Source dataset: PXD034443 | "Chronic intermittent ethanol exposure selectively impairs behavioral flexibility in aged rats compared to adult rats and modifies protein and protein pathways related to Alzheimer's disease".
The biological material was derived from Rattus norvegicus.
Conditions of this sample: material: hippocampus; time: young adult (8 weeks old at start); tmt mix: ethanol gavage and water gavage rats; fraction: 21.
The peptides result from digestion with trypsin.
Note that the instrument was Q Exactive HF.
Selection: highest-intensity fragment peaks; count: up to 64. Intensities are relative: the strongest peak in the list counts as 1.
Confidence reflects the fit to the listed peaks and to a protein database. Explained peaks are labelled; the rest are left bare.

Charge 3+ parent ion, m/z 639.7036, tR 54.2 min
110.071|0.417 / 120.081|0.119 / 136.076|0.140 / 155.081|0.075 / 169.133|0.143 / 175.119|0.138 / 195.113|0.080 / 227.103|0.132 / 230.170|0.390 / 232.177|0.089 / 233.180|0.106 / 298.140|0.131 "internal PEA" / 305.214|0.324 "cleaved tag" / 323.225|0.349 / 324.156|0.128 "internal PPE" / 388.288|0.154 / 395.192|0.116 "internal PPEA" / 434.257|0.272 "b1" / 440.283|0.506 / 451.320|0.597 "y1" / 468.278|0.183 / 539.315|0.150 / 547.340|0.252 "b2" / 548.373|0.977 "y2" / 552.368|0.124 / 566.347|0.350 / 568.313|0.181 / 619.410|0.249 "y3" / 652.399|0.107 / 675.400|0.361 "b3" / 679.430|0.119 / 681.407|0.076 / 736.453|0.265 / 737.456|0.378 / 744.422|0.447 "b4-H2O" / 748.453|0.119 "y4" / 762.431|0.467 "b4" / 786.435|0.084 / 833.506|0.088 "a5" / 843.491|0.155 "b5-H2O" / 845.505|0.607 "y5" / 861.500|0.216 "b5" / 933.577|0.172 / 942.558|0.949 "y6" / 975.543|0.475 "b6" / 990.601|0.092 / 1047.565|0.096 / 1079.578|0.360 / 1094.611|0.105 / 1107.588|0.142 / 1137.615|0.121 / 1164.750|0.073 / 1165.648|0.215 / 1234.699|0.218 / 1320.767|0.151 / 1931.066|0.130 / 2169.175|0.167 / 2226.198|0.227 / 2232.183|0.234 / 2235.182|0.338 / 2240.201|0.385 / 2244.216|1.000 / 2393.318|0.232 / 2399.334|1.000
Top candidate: [TMTpro]-ELQSVNPPEAPK[TMTpro] 0.99
Modifications: a TMTpro tag on the N-terminus and a TMTpro tag on K12
Chemical formula: C73[13C]14H143N17[15N]4O26
Theoretical neutral mass: 1916.0864 Da
Precursor mass error: +1.3 ppm
Bond coverage: 11 of 11
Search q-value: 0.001
Taxon: Rattus norvegicus
Neutral mass: 1916.089 Da
Order not fixed by the main ion series: none